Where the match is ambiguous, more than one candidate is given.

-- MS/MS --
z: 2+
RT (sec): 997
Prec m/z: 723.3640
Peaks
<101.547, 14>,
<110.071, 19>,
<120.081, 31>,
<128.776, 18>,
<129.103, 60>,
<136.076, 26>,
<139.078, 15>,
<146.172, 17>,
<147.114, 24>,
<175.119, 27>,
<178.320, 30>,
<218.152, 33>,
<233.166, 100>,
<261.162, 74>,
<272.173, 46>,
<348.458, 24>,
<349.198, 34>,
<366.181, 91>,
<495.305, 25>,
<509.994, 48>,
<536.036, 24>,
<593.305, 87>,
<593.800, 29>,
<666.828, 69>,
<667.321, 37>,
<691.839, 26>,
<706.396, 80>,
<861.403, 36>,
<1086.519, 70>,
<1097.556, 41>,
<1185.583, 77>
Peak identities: y1 147.114; y2 218.152; y3 349.198; y9 1086.519; y10 1185.583; y11 2+ 666.828; b2 261.162; b9 1097.556; y1-H2O 129.103; a2 233.166; imm. H 110.071; imm. F 120.081
Peptide call: IFVN[Deamidated]DDRHVMAK
ID confidence: moderate, 75%
Precursor neutral mass: 1444.713 Da

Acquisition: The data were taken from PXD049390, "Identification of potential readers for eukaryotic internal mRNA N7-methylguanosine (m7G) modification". The sample under study is from Homo sapiens. The sample: strain: HepG2; material: cell lysate; extract: biotinylated RNA probe streptavidin pull-down; fraction: gel band 03. The proteins were cleaved with trypsin. The experiment used Orbitrap Fusion Lumos as its mass spectrometer.